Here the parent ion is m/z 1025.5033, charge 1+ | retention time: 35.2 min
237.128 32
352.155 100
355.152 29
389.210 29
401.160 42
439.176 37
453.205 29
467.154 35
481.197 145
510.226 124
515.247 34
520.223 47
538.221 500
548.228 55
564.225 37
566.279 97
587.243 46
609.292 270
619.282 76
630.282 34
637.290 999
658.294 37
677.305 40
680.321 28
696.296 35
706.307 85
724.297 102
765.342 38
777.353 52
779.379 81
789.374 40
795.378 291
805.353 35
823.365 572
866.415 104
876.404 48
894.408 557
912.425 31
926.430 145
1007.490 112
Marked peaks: 389.210 y_3, 789.374 y_7, 926.430 y_8, 237.128 b_2, 352.155 b_3, 481.197 b_4, 538.221 b_5, 637.290 b_6, 823.365 b_7, 894.408 b_8, 520.223 b_5-H2O, 619.282 b_6-H2O, 805.353 b_7-H2O, 876.404 b_8-H2O, 453.205 a_4, 510.226 a_5, 609.292 a_6, 795.378 a_7, 866.415 a_8, 1007.490 prec-H2O, 401.160 DEGV internal
Putative peptide: VHDEGVWAL
Confidence: near certain
Close rivals: none in contention
Modifications: none
Molecular formula: C47H68N12O14
Calculated mass: 1024.4978 Da
Error: -1.7 ppm
Explained intensity: 82%
Backbone bonds with an ion: 8 of 8
From protein: WD repeat-containing protein 48 (WDR48, Q8TAF3)
Residues: 250-258

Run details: Organism: Homo sapiens. Conditions of this sample: material: pleural effusion cells; clinical group: epithelioid malignant pleural mesothelioma; extract: HLA class I peptides (W6/32 immunoprecipitation). Protease treatment was omitted before the peptides were measured. Instrument = Bruker Daltonics timsTOF series.